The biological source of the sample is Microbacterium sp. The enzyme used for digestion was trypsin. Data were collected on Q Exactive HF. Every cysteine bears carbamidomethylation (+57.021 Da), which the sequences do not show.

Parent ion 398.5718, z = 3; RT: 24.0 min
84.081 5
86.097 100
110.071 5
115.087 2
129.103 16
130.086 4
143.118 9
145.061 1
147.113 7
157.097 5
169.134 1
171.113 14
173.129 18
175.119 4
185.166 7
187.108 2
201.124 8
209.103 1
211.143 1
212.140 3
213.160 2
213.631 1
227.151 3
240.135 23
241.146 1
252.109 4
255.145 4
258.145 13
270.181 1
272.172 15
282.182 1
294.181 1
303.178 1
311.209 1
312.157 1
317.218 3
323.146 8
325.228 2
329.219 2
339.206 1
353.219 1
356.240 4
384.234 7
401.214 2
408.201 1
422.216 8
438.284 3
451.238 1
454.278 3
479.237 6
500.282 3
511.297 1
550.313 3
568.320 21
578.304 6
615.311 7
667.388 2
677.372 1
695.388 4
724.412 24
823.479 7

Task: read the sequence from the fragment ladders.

The precursor's neutral mass is 1192.694 Da, given m/z 398.5718 and charge 3+.

y ladder, starting at 19.018 for water plus a proton, read from the C-terminus:
y1 147.113: +128.095 = K
y3 317.218: +170.105 = tentatively A + V, or G + L/I, order unknown
y4 454.278: +137.060 = H
y5 511.297: +57.019 = G
y6 568.320: +57.023 = G
y7 667.388: +99.068 = V
y8 724.412: +57.024 = G
y9 823.479: +99.067 = V
From the last y ion to the intact peptide (MH+): 370.22 = an unassigned stretch

With a proton (1.007) as the starting point, the b ladder from the N-terminus reads:
b2 171.113: +170.106 = tentatively A + V, or G + L/I, order unknown
b3 258.145: +87.032 = S

From b 258.145, y 823.479 and the neutral mass: 113.08 = L/I

Putting the steps together: (170.106 Da)SLVGVGGH(170.105 Da)K. This is not a full sequence. L = Leu or Ile.

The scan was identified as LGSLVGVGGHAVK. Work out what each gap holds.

LG accounts for the 170.106 gap (calc. 170.106).
AV accounts for the 170.105 gap (calc. 170.106).
Calculated mass 1192.693 Da; observed 1192.694 Da.

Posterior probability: 0.99
What each peak is:
- y1, 147.113
- y3, 317.218
- y4, 454.278
- y5, 511.297
- y6, 568.320
- y7, 667.388
- y8, 724.412
- y9, 823.479
- b2, 171.113
- b3, 258.145
- y1-H2O, 129.103
- y1-NH3, 130.086
- b3-H2O, 240.135
- b4-H2O, 353.219
- a2, 143.118
- internal-GS, 145.061
- internal-VG, 157.097
- internal-SL-CO, 173.129
- internal-LV-CO, 185.166
- internal-SL, 201.124
- internal-HA, 209.103
- internal-LV, 213.160
- internal-GGH, 252.109
- internal-LVG, 270.181
- internal-GGHA, 323.146
- immonium K-NH3, 84.081
- immonium L/I, 86.097
- immonium H, 110.071